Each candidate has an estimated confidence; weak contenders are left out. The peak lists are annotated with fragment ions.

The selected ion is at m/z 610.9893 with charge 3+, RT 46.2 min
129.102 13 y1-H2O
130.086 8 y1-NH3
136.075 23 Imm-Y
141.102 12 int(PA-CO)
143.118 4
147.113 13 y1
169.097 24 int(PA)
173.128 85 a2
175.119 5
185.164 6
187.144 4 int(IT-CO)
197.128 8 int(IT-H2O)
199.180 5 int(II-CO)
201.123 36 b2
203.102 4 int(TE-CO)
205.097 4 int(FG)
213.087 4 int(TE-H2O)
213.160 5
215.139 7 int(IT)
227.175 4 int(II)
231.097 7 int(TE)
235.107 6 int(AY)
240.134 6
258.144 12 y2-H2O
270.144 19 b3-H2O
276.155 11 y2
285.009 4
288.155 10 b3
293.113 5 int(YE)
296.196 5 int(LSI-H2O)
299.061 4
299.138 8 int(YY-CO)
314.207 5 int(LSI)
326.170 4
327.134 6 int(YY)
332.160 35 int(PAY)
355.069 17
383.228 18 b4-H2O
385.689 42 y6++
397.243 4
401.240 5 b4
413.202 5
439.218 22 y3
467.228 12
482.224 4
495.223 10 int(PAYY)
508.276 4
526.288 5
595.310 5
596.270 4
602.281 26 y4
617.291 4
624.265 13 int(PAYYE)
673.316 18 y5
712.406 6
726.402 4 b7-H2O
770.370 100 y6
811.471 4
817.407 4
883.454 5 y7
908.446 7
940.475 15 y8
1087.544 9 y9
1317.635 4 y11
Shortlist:
  SLSIITEFGLPAYYEK	99%
Formula: C87H131N17O26 | Backbone bonds with an ion: 13 of 15 | Source protein: Alanine--glyoxylate aminotransferase 1 (COPRO5265_1352, B5Y5X4) | Protein's organism: Coprothermobacter proteolyticus | Precursor neutral mass: 1829.946 Da

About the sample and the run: Experimental condition: organism: SEM1b microbial consortium (Ruminiclostridium thermocellum, Coprothermobacter proteolyticus, Methanothermobacter thermautotrophicus and others); material: cells from culture; medium: spruce cellulose medium; time: 18 h. The protease used was trypsin. Tandem mass spectra were obtained on Q Exactive by means of HCD fragmentation.